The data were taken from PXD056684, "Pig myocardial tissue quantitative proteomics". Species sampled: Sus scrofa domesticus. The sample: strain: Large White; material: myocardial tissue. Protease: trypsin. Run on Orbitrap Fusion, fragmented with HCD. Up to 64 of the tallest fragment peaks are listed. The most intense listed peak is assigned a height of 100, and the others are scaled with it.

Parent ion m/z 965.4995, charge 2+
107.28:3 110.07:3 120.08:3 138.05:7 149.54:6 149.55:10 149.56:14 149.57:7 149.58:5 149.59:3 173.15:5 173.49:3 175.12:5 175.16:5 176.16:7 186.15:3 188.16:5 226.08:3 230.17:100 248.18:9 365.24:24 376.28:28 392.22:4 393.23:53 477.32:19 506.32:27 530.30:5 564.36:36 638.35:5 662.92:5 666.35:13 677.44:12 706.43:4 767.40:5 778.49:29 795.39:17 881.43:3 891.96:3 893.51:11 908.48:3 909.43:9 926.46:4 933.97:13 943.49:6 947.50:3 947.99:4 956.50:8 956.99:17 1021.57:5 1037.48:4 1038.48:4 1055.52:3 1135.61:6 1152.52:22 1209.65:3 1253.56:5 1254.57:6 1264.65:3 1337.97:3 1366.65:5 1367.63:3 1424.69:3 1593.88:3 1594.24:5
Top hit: (+229.16)-YIC(+57.02)ENQDTISTK(+229.16) - very high
Modifications: a TMT 6/10/11-plex tag on the N-terminus, carbamidomethylation on C3 and a TMT 6/10/11-plex tag on K12
Molecular formula: C77[13C]8H138N18[15N]2O28S
Calculated mass: 1928.9919 Da
Precursor mass error: -3.9 ppm
Matched intensity: 73%
Precursor neutral mass: 1928.984 Da
Order taken from the database: none
Identified fragments:
107.28 3 none
110.07 3 none
120.08 3 none
138.05 7 none
149.54 6 none
149.55 10 none
149.56 14 none
149.57 7 none
149.58 5 none
149.59 3 none
173.15 5 none
173.49 3 none
175.12 5 none
175.16 5 none
176.16 7 none
186.15 3 none
188.16 5 none
226.08 3 none
230.17 100 tag ion
248.18 9 none
365.24 24 a1
376.28 28 y1
392.22 4 none
393.23 53 b1
477.32 19 y2
506.32 27 b2
530.30 5 none
564.36 36 y3
638.35 5 a3
662.92 5 none
666.35 13 b3
677.44 12 y4
706.43 4 none
767.40 5 a4
778.49 29 y5
795.39 17 b4
881.43 3 a5
891.96 3 none
893.51 11 y6
908.48 3 none
909.43 9 b5
926.46 4 none
933.97 13 none
943.49 6 none
947.50 3 none
947.99 4 none
956.50 8 precursor-H2O(2+)
956.99 17 precursor-NH3(2+)
1021.57 5 y7
1037.48 4 b6
1038.48 4 b6 iso1
1055.52 3 none
1135.61 6 y8
1152.52 22 b7
1209.65 3 none
1253.56 5 b8
1254.57 6 b8 iso1
1264.65 3 y9
1337.97 3 none
1366.65 5 b9
1367.63 3 none
1424.69 3 y10
1593.88 3 none
1594.24 5 none